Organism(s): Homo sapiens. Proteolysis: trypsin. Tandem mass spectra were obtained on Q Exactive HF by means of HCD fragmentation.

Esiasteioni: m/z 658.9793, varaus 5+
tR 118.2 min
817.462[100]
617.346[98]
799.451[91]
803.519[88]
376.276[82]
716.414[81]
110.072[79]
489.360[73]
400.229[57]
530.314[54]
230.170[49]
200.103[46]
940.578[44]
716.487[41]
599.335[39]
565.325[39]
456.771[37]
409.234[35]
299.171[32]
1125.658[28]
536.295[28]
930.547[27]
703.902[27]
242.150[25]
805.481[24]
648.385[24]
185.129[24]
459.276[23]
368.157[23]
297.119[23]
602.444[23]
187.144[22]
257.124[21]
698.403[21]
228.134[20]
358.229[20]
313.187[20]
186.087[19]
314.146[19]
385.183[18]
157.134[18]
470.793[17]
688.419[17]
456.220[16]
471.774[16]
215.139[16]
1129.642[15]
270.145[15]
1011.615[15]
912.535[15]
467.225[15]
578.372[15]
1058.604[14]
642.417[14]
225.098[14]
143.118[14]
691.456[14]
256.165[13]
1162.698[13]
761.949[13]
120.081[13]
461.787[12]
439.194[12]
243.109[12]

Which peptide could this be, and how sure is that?
[TMT6plex]-QTASVTLQAIAAQNAAVQAVNAHSNILK[TMT6plex] [99%]

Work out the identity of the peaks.
817.462: b6
617.346: b4
799.451: b6-H2O
803.519: y5
376.276: y1
716.414: b5
110.072: imm(H)
489.360: y2
530.314: b3
230.170: intact tag
200.103: internal QA
940.578: y6
716.487: y4
599.335: b4-H2O
299.171: internal AVQ
1125.658: y8
930.547: b7
703.902: y11-NH3++
242.150: internal LQ
648.385: y10++
185.129: internal AI
459.276: b2
602.444: y3
187.144: internal TL-CO
257.124: internal NAA
698.403: b5-H2O
228.134: internal VQ
358.229: b1
313.187: internal LQA
186.087: internal NA
314.146: internal AQN
385.183: internal AAQN
157.134: internal AI-CO
470.793: y6++
688.419: a5
215.139: internal TL
1129.642: b9
1011.615: y7
912.535: b7-H2O
1058.604: b8
225.098: internal HS
256.165: internal AIA
761.949: y12++
461.787: y6-H2O++
243.109: internal QN

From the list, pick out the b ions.
b1, b2, b3, b4, b5, b6, b7, b8 and b9.

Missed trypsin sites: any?
None.

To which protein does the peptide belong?
MICOS complex subunit MIC60 (IMMT, Q16891), residues 230 to 257.